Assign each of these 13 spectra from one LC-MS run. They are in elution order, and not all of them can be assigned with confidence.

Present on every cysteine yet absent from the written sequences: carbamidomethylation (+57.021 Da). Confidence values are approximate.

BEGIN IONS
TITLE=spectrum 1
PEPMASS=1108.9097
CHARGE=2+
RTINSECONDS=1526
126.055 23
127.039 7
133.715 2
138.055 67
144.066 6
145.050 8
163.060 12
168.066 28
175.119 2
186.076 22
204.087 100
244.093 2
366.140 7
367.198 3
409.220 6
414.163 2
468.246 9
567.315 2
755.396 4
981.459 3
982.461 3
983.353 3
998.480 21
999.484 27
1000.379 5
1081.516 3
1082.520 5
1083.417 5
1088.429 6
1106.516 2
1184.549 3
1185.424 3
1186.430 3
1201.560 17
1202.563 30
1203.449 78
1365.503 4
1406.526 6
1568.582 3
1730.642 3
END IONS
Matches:
- DSCN[Glycan:HexNAc2Hex5]DSFR (confidence 90%)
Matched intensity: 61% | Observed mass: 2215.805 Da | Order taken from the database: D1-D5, S6-F7
Peaks accounted for:
* 204.087 = ox HexNAc
* 1203.449 = Y1
* 138.055 = ox HexNAc fragment
* 168.066 = ox HexNAc-2H2O
* 186.076 = ox HexNAc-H2O
* 366.140 = ox HexHexNAc
* 1406.526 = Y2
* 144.066 = ox HexNAc fragment
* 409.220 = y3
* 1000.379 = Y0
* 1730.642 = Y4
* 1568.582 = Y3
* 175.119 = y1

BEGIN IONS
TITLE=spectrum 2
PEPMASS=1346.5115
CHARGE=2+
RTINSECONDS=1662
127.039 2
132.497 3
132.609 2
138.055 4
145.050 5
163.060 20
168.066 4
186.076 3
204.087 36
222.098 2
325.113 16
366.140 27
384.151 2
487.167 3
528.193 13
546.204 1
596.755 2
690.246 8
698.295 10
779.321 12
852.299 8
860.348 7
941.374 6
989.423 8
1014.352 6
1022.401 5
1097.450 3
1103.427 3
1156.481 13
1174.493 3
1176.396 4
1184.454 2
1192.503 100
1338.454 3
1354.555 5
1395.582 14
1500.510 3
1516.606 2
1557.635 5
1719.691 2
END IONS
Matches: unknown
Observed mass: 2691.008 Da

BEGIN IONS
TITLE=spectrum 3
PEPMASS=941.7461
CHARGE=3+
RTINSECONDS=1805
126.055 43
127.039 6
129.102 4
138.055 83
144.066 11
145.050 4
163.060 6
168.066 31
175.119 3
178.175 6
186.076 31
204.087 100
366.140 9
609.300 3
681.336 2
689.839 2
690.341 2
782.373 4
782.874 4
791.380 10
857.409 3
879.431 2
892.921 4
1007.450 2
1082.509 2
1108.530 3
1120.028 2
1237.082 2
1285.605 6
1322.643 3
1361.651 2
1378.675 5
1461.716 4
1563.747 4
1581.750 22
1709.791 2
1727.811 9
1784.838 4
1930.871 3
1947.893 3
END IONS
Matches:
- EQNKGN[Glycan:HexNAc4Hex3Fuc1]VSAFER (confidence 90%)
Matched intensity: 75% | Observed mass: 2822.216 Da | Order taken from the database: E1-K4, G5-V7, A9-E11
Peaks accounted for:
* 204.087 = ox HexNAc
* 138.055 = ox HexNAc fragment
* 186.076 = ox HexNAc-H2O
* 168.066 = ox HexNAc-2H2O
* 1581.750 = Y1
* 144.066 = ox HexNAc fragment
* 791.380 = Y1^2+
* 1727.811 = Y1+Fuc
* 366.140 = ox HexHexNAc
* 1378.675 = Y0
* 1784.838 = Y2
* 892.921 = Y2^2+
* 1930.871 = Y2+Fuc
* 175.119 = y1
* 857.409 = b8
* 609.300 = y5
* 690.341 = Y0^2+ M+1
* 879.431 = y8
* 689.839 = Y0^2+

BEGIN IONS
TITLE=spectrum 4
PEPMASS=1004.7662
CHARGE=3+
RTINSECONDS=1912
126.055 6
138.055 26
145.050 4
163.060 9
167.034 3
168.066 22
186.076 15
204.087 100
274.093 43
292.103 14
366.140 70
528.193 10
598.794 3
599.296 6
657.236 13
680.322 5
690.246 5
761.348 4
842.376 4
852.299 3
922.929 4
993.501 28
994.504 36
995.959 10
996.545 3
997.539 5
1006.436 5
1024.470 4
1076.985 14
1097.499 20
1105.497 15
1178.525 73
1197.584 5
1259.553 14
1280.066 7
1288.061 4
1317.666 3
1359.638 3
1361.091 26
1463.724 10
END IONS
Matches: unassigned
Observed mass: 3011.277 Da

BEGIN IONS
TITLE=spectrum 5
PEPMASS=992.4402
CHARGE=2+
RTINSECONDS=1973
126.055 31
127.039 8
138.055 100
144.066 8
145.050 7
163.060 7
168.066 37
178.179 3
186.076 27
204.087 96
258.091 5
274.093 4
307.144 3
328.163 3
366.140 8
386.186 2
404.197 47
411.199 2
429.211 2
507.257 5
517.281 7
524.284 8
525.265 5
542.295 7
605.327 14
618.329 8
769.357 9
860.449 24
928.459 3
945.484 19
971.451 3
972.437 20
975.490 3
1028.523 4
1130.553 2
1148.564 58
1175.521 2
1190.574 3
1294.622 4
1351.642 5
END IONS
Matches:
- GGNVTLPCK, glycosylated (about 1038 Da of glycan, composition uncertain) (confidence 90%)
Observed mass: 1982.866 Da
Peaks accounted for:
* 138.055 = ox HexNAc fragment
* 204.087 = ox HexNAc
* 1148.564 = Y1
* 404.197 = y3
* 168.066 = ox HexNAc-2H2O
* 186.076 = ox HexNAc-H2O
* 945.484 = Y0
* 524.284 = b6-18
* 144.066 = ox HexNAc fragment
* 366.140 = ox HexHexNAc
* 618.329 = y5
* 542.295 = b6
* 517.281 = y4
* 258.091 = int(PC)
* 525.265 = b6-17
* 1351.642 = Y2
* 1294.622 = Y1+Fuc
* 328.163 = b4
* 307.144 = y2
* 429.211 = b5
* 386.186 = y3-18
* 411.199 = b5-18

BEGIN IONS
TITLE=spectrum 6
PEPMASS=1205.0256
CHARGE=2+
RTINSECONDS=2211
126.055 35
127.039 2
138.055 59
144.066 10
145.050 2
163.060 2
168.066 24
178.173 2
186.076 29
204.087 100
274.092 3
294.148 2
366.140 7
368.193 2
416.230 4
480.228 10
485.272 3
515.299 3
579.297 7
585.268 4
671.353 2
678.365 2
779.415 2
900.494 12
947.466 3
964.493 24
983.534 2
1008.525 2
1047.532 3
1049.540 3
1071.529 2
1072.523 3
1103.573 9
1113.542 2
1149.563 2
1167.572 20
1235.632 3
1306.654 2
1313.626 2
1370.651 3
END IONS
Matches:
- NATVVWM[Oxidation]K carrying about 1445 Da of N-glycan of unsettled composition (confidence 90%)
Observed mass: 2408.037 Da
Peaks accounted for:
* 204.087 = ox HexNAc
* 138.055 = ox HexNAc fragment
* 186.076 = ox HexNAc-H2O
* 168.066 = ox HexNAc-2H2O
* 964.493 = Y0
* 1167.572 = Y1
* 144.066 = ox HexNAc fragment
* 480.228 = y3
* 579.297 = y4
* 366.140 = ox HexHexNAc
* 416.230 = y3-64
* 485.272 = b5
* 1370.651 = Y2
* 515.299 = y4-64
* 779.415 = y6
* 294.148 = y2
* 368.193 = b4-18
* 671.353 = b6
* 678.365 = y5
* 1313.626 = Y1+Fuc

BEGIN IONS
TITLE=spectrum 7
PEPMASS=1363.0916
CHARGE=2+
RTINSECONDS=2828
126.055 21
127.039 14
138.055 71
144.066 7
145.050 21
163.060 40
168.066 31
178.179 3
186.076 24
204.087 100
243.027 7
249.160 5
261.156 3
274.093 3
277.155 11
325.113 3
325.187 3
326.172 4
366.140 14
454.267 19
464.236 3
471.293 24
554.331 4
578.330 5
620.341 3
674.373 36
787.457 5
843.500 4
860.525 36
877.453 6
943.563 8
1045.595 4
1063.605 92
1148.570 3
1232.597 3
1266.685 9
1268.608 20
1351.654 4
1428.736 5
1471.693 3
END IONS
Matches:
- IYIPLN[Glycan:HexNAc2Hex9]K (confidence 90%)
Matched intensity: 67% | Observed mass: 2724.169 Da | Order taken from the database: I1-Y2, P4-L5, N6-K7
Peaks accounted for:
* 204.087 = ox HexNAc
* 1063.605 = Y1
* 138.055 = ox HexNAc fragment
* 860.525 = Y0
* 168.066 = ox HexNAc-2H2O
* 471.293 = y4
* 186.076 = ox HexNAc-H2O
* 454.267 = y4-17
* 366.140 = ox HexHexNAc
* 277.155 = b2
* 1266.685 = Y2
* 144.066 = ox HexNAc fragment
* 249.160 = a2
* 1428.736 = Y3
* 325.187 = int(PLN)
* 261.156 = y2

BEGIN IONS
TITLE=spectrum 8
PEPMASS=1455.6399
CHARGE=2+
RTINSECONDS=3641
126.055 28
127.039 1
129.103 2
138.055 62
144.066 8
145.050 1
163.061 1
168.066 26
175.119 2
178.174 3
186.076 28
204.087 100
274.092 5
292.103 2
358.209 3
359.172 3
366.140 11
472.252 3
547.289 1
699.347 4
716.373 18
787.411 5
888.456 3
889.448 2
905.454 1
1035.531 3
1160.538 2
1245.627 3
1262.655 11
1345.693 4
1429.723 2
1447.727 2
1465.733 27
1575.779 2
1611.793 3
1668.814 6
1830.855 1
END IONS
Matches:
- INFTAPFNPNK with an N-glycan of about 1648 Da, composition not settled (confidence 90%)
Observed mass: 2909.265 Da
Peaks accounted for:
* 204.087 = ox HexNAc
* 138.055 = ox HexNAc fragment
* 186.076 = ox HexNAc-H2O
* 1465.733 = Y1
* 168.066 = ox HexNAc-2H2O
* 716.373 = y6
* 366.140 = ox HexHexNAc
* 1262.655 = Y0
* 144.066 = ox HexNAc fragment
* 1668.814 = Y2
* 787.411 = y7
* 699.347 = y6-17
* 472.252 = y4
* 358.209 = y3
* 888.456 = y8
* 1611.793 = Y1+Fuc
* 359.172 = int(PFN)
* 1035.531 = y9
* 129.103 = y1-18
* 547.289 = b5
* 905.454 = b8
* 1830.855 = Y3

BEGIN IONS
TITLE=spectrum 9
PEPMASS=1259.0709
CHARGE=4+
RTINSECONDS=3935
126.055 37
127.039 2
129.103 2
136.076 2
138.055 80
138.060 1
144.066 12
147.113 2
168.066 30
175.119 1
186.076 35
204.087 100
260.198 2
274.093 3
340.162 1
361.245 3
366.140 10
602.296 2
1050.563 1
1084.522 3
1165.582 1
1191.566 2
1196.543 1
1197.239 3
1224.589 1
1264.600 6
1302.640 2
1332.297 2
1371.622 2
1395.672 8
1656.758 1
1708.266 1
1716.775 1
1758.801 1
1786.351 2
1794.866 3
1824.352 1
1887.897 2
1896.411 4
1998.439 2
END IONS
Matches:
- YPNQVYYRPVDQYSNQNNFVHDCVNITIK carrying about 1445 Da of N-glycan of unsettled composition (confidence 90%)
Observed mass: 5032.254 Da
Peaks accounted for:
* 204.087 = ox HexNAc
* 138.055 = ox HexNAc fragment
* 186.076 = ox HexNAc-H2O
* 168.066 = ox HexNAc-2H2O
* 144.066 = ox HexNAc fragment
* 366.140 = ox HexHexNAc
* 1395.672 = b11
* 1264.600 = Y1^3+
* 1896.411 = Y1^2+
* 361.245 = y3
* 1794.866 = Y0^2+
* 1084.522 = b8
* 147.113 = y1
* 129.103 = y1-18
* 136.076 = imm(Y)
* 260.198 = y2
* 1332.297 = Y2^3+
* 602.296 = b5
* 1371.622 = b22^2+
* 1656.758 = b27-17^2+
* 340.162 = int(PNQ)

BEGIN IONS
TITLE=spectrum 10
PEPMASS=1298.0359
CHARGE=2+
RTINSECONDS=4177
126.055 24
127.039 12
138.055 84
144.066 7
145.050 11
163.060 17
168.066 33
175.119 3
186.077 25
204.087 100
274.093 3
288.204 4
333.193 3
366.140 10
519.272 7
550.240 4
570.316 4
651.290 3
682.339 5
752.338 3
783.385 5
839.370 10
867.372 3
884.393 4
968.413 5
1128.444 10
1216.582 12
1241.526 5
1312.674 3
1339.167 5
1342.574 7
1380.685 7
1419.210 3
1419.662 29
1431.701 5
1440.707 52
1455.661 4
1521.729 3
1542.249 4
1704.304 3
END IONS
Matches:
- GYN[Glycan:HexNAc2Hex6]VTYWWK (confidence 90%)
Matched intensity: 61% | Observed mass: 2594.057 Da | Order taken from the database: G1-V4, W8-K9
Peaks accounted for:
* 204.087 = ox HexNAc
* 138.055 = ox HexNAc fragment
* 168.066 = ox HexNAc-2H2O
* 1419.662 = Y1
* 186.077 = ox HexNAc-H2O
* 1216.582 = Y0
* 366.140 = ox HexHexNAc
* 144.066 = ox HexNAc fragment
* 519.272 = y3
* 783.385 = y5
* 682.339 = y4
* 884.393 = b7
* 867.372 = b7-17
* 333.193 = y2

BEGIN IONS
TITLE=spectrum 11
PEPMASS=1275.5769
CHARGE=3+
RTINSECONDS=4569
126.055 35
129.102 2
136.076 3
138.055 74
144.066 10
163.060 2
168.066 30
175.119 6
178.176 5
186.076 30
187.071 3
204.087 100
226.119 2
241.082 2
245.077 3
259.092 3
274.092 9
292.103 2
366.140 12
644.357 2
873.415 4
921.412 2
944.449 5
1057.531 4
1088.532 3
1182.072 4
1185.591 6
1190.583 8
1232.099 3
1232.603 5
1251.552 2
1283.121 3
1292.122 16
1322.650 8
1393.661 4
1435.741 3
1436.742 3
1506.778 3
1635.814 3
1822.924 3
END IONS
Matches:
- SGNATQSVEALHQLASSYFVDR with an N-glycan of about 1445 Da, composition not settled (confidence 90%)
Observed mass: 3823.709 Da
Peaks accounted for:
* 204.087 = ox HexNAc
* 138.055 = ox HexNAc fragment
* 168.066 = ox HexNAc-2H2O
* 186.076 = ox HexNAc-H2O
* 1292.122 = Y1^2+
* 366.140 = ox HexHexNAc
* 144.066 = ox HexNAc fragment
* 1322.650 = y11
* 1190.583 = Y0^2+
* 175.119 = y1
* 1185.591 = y10
* 944.449 = y8
* 873.415 = y7
* 1057.531 = y9
* 1393.661 = Y2^2+
* 1635.814 = y14
* 1506.778 = y13
* 136.076 = imm(Y)
* 1436.742 = y12 M+1
* 1435.741 = y12

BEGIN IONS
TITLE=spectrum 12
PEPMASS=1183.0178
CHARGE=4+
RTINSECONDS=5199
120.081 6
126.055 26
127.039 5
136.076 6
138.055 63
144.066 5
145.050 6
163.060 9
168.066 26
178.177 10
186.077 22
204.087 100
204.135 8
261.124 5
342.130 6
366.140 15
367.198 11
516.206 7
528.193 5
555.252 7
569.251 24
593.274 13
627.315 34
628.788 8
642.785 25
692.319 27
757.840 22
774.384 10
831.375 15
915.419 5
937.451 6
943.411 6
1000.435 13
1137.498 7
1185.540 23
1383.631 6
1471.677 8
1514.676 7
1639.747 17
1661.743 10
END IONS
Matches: not identified
Observed mass: 4728.042 Da

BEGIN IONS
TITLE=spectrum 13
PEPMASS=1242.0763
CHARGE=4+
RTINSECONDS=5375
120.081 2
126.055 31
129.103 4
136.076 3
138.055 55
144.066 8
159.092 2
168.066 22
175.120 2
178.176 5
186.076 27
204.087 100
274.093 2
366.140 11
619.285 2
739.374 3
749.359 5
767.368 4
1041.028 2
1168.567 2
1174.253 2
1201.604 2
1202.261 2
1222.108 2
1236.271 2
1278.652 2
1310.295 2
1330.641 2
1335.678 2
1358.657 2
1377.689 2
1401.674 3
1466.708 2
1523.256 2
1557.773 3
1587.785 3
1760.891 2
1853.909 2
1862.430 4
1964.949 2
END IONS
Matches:
- SPSLASSHPSLHGALDTLTHATNFLNMMLQSNK carrying about 1445 Da of N-glycan of unsettled composition (confidence 90%)
Observed mass: 4964.276 Da
Peaks accounted for:
* 204.087 = ox HexNAc
* 138.055 = ox HexNAc fragment
* 186.076 = ox HexNAc-H2O
* 168.066 = ox HexNAc-2H2O
* 366.140 = ox HexHexNAc
* 144.066 = ox HexNAc fragment
* 749.359 = b8-18
* 767.368 = b8
* 1862.430 = Y1^2+
* 129.103 = y1-18
* 739.374 = a8
* 1557.773 = b16
* 1174.253 = Y0^3+
* 1760.891 = Y0^2+
* 1201.604 = b12
* 1377.689 = y25^2+
* 1278.652 = b25^2+
* 1041.028 = b21^2+
* 1222.108 = b24^2+
* 1466.708 = b28^2+
* 120.081 = imm(F)
* 1523.256 = b29^2+
* 1335.678 = b26^2+

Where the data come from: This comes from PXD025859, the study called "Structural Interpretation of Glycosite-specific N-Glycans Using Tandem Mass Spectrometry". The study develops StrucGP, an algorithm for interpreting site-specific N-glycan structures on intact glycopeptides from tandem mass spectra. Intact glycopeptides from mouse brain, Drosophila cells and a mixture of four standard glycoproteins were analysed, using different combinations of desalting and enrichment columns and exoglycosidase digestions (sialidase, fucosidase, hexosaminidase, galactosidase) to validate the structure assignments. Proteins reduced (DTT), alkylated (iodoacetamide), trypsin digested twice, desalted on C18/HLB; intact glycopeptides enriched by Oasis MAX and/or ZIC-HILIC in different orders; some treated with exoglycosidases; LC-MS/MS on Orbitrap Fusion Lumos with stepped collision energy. The sample: organism: Mus musculus; material: brain; treatment: untreated; extract: MAX glycopeptide enrichment. Digest: trypsin. Fragment spectra were generated by HCD and measured on Orbitrap Fusion Lumos.